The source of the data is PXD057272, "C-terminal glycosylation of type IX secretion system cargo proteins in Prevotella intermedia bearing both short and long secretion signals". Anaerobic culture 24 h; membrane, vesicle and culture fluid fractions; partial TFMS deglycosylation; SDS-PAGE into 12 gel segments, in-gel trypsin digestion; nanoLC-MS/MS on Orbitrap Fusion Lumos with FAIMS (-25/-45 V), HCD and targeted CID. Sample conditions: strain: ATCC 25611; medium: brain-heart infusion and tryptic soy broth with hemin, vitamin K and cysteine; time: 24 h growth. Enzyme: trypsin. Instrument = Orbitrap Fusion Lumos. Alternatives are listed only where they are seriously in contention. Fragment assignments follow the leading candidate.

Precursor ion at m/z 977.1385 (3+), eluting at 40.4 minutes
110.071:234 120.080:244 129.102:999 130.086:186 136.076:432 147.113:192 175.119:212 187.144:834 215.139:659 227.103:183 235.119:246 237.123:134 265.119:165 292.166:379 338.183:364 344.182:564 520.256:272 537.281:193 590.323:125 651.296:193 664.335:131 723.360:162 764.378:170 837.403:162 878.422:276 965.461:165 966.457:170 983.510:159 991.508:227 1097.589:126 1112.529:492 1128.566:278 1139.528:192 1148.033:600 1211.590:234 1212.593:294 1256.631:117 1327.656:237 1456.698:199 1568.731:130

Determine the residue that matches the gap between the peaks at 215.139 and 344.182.
gap=129.043; residue=glutamate (E); residue mass=129.043

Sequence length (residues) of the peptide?
Peptide length = 26 residues.

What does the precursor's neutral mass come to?
Result 2928.394 Da; calc: (m/z − 1.00728) × 3.

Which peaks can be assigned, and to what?
- Imm-H, 110.071
- Imm-F, 120.080
- y1-18, 129.102
- y1-17, 130.086
- Imm-Y, 136.076
- y1, 147.113
- a2, 187.144
- b2, 215.139
- int PE, 227.103
- int YK, 292.166
- b3, 344.182
- y5, 520.256
- y6, 651.296
- y13^2, 664.335
- y7, 764.378
- y8, 878.422
- y9, 991.508
- y10, 1128.566
- y21-17^2, 1139.528
- y21^2, 1148.033
- y12, 1256.631
- y13, 1327.656
- y14, 1456.698

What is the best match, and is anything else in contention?
1) TIEYKPETSFNYEAGAHLNLMGGQMK (0.90)

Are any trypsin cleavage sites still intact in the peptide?
The peptide contains none.

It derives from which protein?
TonB-dependent receptor (CLI71_08010, A0A2A6EEY0), residues 600 to 625; number of other genes with the same peptide: 12.

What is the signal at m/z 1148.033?
m/z 1148.033, ion y21^2, the last 21 residues (PETSFNYEAGAHLNLMGGQMK), charge 2+.